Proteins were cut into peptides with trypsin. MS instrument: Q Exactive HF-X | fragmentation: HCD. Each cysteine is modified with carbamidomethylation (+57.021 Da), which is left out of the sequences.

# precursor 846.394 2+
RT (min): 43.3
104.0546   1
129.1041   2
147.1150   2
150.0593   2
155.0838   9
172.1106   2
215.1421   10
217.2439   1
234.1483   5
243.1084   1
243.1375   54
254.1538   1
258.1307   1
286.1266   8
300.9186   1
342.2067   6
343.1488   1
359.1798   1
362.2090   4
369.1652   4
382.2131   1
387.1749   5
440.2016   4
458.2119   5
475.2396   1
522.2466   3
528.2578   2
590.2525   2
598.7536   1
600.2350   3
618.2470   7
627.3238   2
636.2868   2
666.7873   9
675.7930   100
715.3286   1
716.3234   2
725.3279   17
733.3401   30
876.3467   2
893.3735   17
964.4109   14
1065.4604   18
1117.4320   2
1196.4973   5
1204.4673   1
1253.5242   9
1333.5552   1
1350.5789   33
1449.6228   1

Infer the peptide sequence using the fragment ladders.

With m/z 846.394 and charge 2+, the precursor has a neutral mass of 1690.773 Da.

y series, C-terminal residue first, counted from water plus a proton (19.018):
y1 147.1150: +128.0972 = K
y2 234.1483: +87.0333 = S
y 362.2090: +128.0607 = a gap that fits Q, or A + G (order open)
y 522.2466: +160.0376 = C(+57.02)
y 636.2868: +114.0402 = N
y 733.3401: +97.0533 = P
y 893.3735: +160.0334 = C(+57.02)
y 964.4109: +71.0374 = A
y 1065.4604: +101.0495 = T
y 1196.4973: +131.0369 = M
y 1253.5242: +57.0269 = G
y 1350.5789: +97.0547 = P
Remaining mass between the last y ion and MH+: 341.20 = a gap, left open

b-ion series, N-terminus onward, starting at 1.007 (a proton):
b2 243.1375: +242.1302 = a gap that fits E + L/I, or K + N (order open)
b3 342.2067: +99.0692 = V
b 627.3238: +285.1171 = a gap, left open

Combined: <242.1302>VPGMTACPNC<128.0607>SK. These steps give only the mass of each gap.

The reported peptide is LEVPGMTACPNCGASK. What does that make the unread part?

LE weighs 242.127, for the gap of 242.1302.
GA weighs 128.059, for the gap of 128.0607.
Peptide mass: 1690.748 Da (calculated).

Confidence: 0.99
Annotated peaks: immonium M = 104.0546, y1-H2O+ = 129.1041, y1+ = 147.1150, PG internal = 155.0838, a2+ = 215.1421, y2+ = 234.1483, b2+ = 243.1375, VPG internal = 254.1538, PGM internal = 286.1266, b3+ = 342.2067, y4+ = 362.2090, PGMT internal = 387.1749, PGMTA internal = 458.2119, y5+ = 522.2466, y11++ = 598.7536, PGMTAC internal = 618.2470, b6+ = 627.3238, y6+ = 636.2868, y13-H2O++ = 666.7873, y13++ = 675.7930, y7-H2O+ = 715.3286, y14-H2O++ = 716.3234, y14++ = 725.3279, y7+ = 733.3401, y8-NH3+ = 876.3467, y8+ = 893.3735, y9+ = 964.4109, y10+ = 1065.4604, y11+ = 1196.4973, y12+ = 1253.5242, y13-NH3+ = 1333.5552, y13+ = 1350.5789